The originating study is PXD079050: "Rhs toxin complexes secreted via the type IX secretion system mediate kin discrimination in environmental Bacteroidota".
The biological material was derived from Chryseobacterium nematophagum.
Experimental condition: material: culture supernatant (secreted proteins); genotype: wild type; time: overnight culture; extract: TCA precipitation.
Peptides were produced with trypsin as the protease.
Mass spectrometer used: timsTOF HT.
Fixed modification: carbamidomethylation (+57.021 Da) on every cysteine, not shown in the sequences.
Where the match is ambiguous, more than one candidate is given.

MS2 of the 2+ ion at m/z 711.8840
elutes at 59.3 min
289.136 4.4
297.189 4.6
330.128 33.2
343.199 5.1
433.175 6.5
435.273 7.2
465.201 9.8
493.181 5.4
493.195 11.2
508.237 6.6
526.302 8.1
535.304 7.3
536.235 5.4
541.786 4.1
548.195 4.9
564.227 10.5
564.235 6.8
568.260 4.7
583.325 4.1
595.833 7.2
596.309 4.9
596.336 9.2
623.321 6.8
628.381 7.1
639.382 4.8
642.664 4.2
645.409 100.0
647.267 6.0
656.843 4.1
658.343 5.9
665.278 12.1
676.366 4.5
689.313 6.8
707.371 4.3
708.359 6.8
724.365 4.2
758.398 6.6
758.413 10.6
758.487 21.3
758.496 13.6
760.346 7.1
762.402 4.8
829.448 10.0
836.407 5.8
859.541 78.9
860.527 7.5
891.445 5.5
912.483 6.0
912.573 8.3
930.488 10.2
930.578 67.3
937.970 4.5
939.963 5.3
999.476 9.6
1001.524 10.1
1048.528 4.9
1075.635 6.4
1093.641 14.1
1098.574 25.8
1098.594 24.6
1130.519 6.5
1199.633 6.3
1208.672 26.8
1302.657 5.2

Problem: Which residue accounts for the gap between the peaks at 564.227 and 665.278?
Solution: Peak-to-peak difference 101.051; matches threonine (T), residue mass 101.048.

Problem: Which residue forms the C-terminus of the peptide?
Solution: Arginine, i.e. R.

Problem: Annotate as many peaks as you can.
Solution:
435.273  y3 +IFR
645.409  y5 +PI
758.496  y6 +L
859.541  y7 +T
930.578  y8 +A
1093.641  y9 +Y
1208.672  y10 +D
330.128  b3 +N[Deamidated]VD
493.195  b4 +Y
564.227  b5 +A
665.278  b6 +T
628.381  y5-NH3
912.573  y8-H2O
1075.635  y9-H2O
595.833  y10-H2O 2+
647.267  b6-H2O
760.346  b7-H2O
465.201  a4
536.235  a5
596.336  y10-H2O 2+ isotope

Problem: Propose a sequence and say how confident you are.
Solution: N[Deamidated]VDYATLPIIFR 98%

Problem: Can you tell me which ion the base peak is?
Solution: For m/z 645.409, the assignment is y5: the last 5 residues (PIIFR), charge 1+.

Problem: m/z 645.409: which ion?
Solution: m/z 645.409 is due to y5, that is, the last 5 residues (PIIFR), charge 1+.